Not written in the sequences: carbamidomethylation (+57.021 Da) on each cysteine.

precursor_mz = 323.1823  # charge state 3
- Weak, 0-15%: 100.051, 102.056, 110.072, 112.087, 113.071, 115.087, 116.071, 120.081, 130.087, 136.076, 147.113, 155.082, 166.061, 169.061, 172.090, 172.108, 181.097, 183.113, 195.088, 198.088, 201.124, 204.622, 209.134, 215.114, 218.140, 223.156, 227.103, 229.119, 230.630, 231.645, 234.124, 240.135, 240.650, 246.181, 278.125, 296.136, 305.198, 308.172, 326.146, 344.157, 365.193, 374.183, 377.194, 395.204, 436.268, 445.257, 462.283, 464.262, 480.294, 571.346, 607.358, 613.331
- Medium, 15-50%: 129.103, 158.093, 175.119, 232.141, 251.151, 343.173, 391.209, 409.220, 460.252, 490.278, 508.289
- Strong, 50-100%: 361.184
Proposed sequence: LHGTVVEGR [0.99]
Mods: none; Elemental formula: C41H70N14O13; Precursor mass error: +0.4 ppm; Share of listed intensity explained: 75%; Backbone bonds with an ion: 7 of 8; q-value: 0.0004; Precursor neutral mass: 966.525 Da; Order not fixed by the main ion series: L1-H2
Fragment matches: 102.056 = immonium E | 110.072 = immonium H | 112.087 = immonium R-NH3 | 158.093 = y1-NH3 | 172.090 = y3-H2O²⁺ | 175.119 = y1 | 181.097 = y3²⁺ | 183.113 = int(TV-H2O) | 195.088 = int(HG) | 201.124 = int(TV) | 215.114 = y2-NH3 | 223.156 = a2 | 229.119 = int(VE) | 230.630 = y4²⁺ | 232.141 = y2 | 251.151 = b2 | 278.125 = int(HGT-H2O) | 296.136 = int(HGT) | 308.172 = b3 | 343.173 = y3-H2O | 344.157 = y3-NH3 | 361.184 = y3 | 391.209 = b4-H2O | 395.204 = int(HGTV) | 409.220 = b4 | 460.252 = y4 | 480.294 = a5 | 490.278 = b5-H2O | 508.289 = b5 | 607.358 = b6

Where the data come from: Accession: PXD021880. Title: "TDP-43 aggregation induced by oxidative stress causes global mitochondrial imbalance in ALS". Source species: Mus musculus. Tryptic digests of cells analysed on EASY-nLC 1000 coupled to Q Exactive HF, positive nanoESI, data-dependent top-20 HCD, MS1 120000 resolution, m/z 300-1800; searched with MaxQuant/Andromeda. The protease here was trypsin. The mass spectrometer was Q Exactive HF. The peak lists were processed by MaxQuant, which moves fragments of known charge to their 1+ m/z.